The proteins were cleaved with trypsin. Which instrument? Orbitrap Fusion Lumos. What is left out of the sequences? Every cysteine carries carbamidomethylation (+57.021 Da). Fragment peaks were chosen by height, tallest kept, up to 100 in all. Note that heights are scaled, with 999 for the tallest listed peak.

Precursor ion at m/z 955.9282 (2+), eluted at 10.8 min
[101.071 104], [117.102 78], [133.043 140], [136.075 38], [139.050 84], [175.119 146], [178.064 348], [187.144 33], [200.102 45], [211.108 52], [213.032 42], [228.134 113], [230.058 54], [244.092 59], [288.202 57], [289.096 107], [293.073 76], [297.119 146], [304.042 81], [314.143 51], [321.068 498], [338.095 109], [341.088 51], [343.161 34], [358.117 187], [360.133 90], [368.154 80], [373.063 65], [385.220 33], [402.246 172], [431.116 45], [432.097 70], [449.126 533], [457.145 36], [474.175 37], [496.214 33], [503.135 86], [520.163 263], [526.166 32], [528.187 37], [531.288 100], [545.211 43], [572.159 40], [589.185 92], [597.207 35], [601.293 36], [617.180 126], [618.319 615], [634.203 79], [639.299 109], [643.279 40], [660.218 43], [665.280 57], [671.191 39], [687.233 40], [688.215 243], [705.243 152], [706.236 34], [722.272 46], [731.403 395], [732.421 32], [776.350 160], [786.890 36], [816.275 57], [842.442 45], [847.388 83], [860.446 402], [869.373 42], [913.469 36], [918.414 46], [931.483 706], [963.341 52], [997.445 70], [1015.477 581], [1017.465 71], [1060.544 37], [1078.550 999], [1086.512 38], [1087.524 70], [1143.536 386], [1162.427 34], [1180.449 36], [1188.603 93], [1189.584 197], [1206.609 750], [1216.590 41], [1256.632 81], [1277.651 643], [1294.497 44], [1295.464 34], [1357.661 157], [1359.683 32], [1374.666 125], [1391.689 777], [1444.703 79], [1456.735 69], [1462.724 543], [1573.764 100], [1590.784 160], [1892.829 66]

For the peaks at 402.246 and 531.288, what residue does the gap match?
That is a gap of 129.042, so it matches glutamate (E) (residue mass 129.043).

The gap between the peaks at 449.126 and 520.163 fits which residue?
gap=71.037; residue=alanine (A); residue mass=71.037

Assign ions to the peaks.
imm(Q): 101.071
a1: 133.043
y1: 175.119
int(QA): 200.102
int(NL): 228.134
int(EN): 244.092
y2: 288.202
int(CQ): 289.096
a2: 293.073
int(QAN): 314.143
b2: 321.068
int(CQA): 360.133
y3-17: 385.220
y3: 402.246
b3-18: 431.116
b3-17: 432.097
b3: 449.126
int(CQAN): 474.175
b4-17: 503.135
b4: 520.163
y4: 531.288
y5-17: 601.293
b5-17: 617.180
y5: 618.319
b5: 634.203
b6-18: 687.233
b6-17: 688.215
b6: 705.243
y6: 731.403
y14-18^2: 786.890
b7-17: 816.275
y7-18: 842.442
y7: 860.446
y8-18: 913.469
y8: 931.483
b8-17: 963.341
y9-18: 1060.544
y9: 1078.550
b10: 1180.449
y10-18: 1188.603
y10-17: 1189.584
y10: 1206.609
y11: 1277.651
y12-17: 1374.666
y12: 1391.689
y13-18: 1444.703
y13: 1462.724
y14-17: 1573.764
y14: 1590.784

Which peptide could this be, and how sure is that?
CCQANAQFAEISENLR
How sure: 99%

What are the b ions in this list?
b2, b3, b4, b5, b6 and b10.

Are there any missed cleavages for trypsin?
Zero.